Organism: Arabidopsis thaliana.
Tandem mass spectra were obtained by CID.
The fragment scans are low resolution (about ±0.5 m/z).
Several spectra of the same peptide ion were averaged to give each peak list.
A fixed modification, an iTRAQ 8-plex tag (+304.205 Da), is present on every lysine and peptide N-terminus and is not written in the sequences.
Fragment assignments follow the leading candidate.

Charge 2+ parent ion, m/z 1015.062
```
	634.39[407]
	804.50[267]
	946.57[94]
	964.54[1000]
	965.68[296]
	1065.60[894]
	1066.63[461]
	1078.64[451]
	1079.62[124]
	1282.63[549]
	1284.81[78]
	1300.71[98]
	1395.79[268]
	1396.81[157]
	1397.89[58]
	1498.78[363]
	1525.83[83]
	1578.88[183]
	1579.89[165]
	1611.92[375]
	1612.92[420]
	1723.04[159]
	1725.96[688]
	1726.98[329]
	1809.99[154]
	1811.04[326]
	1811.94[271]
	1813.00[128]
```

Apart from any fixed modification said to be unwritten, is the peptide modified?
No.

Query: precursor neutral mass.
Neutral mass: 2028.109 Da; formula: (m/z − 1.00728) × 2.

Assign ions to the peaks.
964.54 -> y7 | 1078.64 -> y8 +N | 1282.63 -> y10 +GF | 1395.79 -> y11 +L | 1611.92 -> y13 +SE | 634.39 -> b3 +LSE | 804.50 -> b5 +LG | 1065.60 -> b7 +FN | 1578.88 -> b13 | 946.57 -> y7-H2O | 965.68 -> y7 M+1 | 1066.63 -> b7 M+1 | 1079.62 -> y8 M+1 | 1396.81 -> y11 M+1 | 1579.89 -> b13 M+1 | 1612.92 -> y13 M+1

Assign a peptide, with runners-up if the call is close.
LSELGFNPNSSAGK
Est. probability: 99%

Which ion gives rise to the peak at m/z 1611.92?
The m/z 1611.92 peak is y13, meaning the last 13 residues (SELGFNPNSSAGK), charge 1+.

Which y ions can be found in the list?
y7, y8, y10, y11 and y13.

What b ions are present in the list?
b3, b5, b7 and b13.